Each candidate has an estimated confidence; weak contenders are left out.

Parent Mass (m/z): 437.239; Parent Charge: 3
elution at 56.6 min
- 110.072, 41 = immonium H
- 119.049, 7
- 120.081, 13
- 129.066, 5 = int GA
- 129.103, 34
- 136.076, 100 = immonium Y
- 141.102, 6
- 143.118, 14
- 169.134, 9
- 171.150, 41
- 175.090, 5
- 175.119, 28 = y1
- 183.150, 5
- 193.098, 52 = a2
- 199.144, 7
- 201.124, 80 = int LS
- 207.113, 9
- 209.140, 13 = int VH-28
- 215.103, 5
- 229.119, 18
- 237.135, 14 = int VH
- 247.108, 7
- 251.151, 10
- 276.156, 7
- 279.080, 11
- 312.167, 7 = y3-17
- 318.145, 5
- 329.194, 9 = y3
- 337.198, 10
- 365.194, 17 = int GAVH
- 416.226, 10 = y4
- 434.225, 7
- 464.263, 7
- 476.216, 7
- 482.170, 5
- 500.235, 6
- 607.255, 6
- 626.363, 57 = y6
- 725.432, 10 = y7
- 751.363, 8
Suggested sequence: GYGAVHVPLSPGR
Match confidence: 0.90
Monoisotopic mass: 1308.6939 Da; Backbone bonds with an ion: 5 of 12; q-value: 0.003; From protein: B9 domain-containing protein 1 (B9d1, Q9R1S0); Protein positions: 102-114; Neutral mass: 1308.695 Da; Order not fixed by the main ion series: G1-H6, P8-L9, P11-G12

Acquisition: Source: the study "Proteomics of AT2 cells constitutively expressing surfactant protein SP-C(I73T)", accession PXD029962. The sample material stems from Mus musculus. AT2 cells isolated, proteins extracted by MPLEx, reduced, alkylated, trypsin digested, C18 desalted; nanoLC (70 cm C18) on Q Exactive HF-X, data-dependent HCD, label-free. Sample details: strain: C57BL/6J; material: isolated lung alveolar type 2 cells; genotype: Sftpc I73T knock-in (I73T/CreERT). Cleavage enzyme: trypsin. For these spectra the fragmentation method was HCD.